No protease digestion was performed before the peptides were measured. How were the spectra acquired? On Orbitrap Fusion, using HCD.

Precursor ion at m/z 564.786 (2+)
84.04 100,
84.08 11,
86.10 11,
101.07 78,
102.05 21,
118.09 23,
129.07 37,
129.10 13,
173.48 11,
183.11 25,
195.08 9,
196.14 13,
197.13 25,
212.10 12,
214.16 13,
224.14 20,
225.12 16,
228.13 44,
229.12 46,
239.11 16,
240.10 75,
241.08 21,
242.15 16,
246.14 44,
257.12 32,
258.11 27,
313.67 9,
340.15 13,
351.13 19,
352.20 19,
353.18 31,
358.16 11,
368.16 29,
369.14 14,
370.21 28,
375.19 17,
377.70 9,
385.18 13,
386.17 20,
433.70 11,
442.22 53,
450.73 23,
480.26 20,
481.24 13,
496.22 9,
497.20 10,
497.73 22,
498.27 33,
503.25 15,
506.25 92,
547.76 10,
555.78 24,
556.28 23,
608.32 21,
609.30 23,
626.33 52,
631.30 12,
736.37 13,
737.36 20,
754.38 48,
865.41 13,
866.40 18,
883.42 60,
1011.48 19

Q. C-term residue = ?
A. Valine (V).

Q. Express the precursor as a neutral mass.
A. Mass (neutral) 1127.557 Da, computed as (m/z − 1.00728) × 2.

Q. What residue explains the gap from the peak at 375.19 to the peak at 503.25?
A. Difference 128.06, in line with glutamine (Q) (residue mass 128.06).

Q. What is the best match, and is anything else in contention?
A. QLQQQQEQV
Estimated confidence: confident, 99%
Other candidates: none close

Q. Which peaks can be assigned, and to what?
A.
- y1+, 118.09
- y2+, 246.14
- y3+, 375.19
- y4+, 503.25
- y5+, 631.30
- b2+, 242.15
- b3+, 370.21
- b4+, 498.27
- b5+, 626.33
- b6+, 754.38
- b7+, 883.42
- b8+, 1011.48
- y2-H2O+, 228.13
- y2-NH3+, 229.12
- y3-NH3+, 358.16
- b2-H2O+, 224.14
- b2-NH3+, 225.12
- b3-H2O+, 352.20
- b3-NH3+, 353.18
- b4-H2O+, 480.26
- b4-NH3+, 481.24
- b5-H2O+, 608.32
- b5-NH3+, 609.30
- b6-H2O+, 736.37
- b6-NH3+, 737.36
- b7-H2O+, 865.41
- b7-NH3+, 866.40
- a1+, 101.07
- a2+, 214.16
- precursor-H2O++, 555.78
- precursor-NH3++, 556.28
- internal-QE-H2O, 240.10
- internal-QQ, 257.12
- internal-QE, 258.11
- internal-QQE-H2O, 368.16
- internal-QQQ, 385.18
- internal-QQE, 386.17
- immonium E-H2O, 84.04
- immonium L/I, 86.10
- immonium E, 102.05

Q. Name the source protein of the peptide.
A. Transcription factor AP-4 (TFAP4, Q01664), residues 196 to 204.

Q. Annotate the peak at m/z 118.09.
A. The ion y1+ gives the peak at m/z 118.09; it corresponds to the last residue (V), charge 1+.